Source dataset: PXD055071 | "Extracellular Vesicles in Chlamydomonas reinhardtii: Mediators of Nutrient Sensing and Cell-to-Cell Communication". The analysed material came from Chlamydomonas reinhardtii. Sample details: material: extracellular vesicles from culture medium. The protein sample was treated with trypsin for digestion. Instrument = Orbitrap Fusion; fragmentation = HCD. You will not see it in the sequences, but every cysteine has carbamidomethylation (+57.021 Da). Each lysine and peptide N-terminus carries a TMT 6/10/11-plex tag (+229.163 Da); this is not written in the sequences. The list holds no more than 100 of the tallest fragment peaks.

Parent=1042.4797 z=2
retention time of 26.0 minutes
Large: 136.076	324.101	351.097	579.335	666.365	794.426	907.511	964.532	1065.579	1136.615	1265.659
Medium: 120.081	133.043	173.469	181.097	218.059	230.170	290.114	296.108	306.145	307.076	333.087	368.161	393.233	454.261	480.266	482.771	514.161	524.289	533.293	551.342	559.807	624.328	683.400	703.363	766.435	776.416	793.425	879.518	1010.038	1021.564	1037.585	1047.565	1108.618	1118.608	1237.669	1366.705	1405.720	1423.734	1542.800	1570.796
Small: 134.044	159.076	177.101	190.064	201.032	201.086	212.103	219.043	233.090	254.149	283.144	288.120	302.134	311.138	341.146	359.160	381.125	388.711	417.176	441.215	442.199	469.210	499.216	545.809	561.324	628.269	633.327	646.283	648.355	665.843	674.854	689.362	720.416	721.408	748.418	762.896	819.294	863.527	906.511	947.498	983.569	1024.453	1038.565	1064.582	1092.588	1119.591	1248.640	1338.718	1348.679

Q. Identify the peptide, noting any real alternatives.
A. YSVSQIGTAETGFYCGD (confident)

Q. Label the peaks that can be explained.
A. Imm-F at 120.081, Imm-C(cam) at 133.043, y1 at 134.044, Imm-Y at 136.076, int. GT at 159.076, int. CG-CO at 190.064, int. AE at 201.086, int. CG at 218.059, cleaved tag at 230.170, int. FY-CO at 283.144, int. ETG at 288.120, int. YC-CO at 296.108, int. TAE at 302.134, int. TGF at 306.145, int. FY at 311.138, int. YC at 324.101, y3-H2O at 333.087, y3 at 351.097, int. GFY at 368.161, int. YCG at 381.125, b1 at 393.233, int. TGFY at 469.210, b2 at 480.266, y4 at 514.161, a3 at 551.342, b3-H2O at 561.324, b3 at 579.335, b4-H2O at 648.355, b4 at 666.365, a5 at 766.435, b5-H2O at 776.416, b5 at 794.426, y7 at 819.294, a6 at 879.518, b6 at 907.511, b7-NH3 at 947.498, b7 at 964.532, a8 at 1037.585, b8-H2O at 1047.565, b8 at 1065.579, a9 at 1108.618, b9-H2O at 1118.608, b9-NH3 at 1119.591, b9 at 1136.615, a10 at 1237.669, b10-NH3 at 1248.640, b10 at 1265.659, a11 at 1338.718, b11 at 1366.705, b12-H2O at 1405.720, b12 at 1423.734, a13 at 1542.800, b13 at 1570.796

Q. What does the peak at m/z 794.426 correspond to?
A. The signal at m/z 794.426 corresponds to b5, namely the first 5 residues (YSVSQ), charge 1+.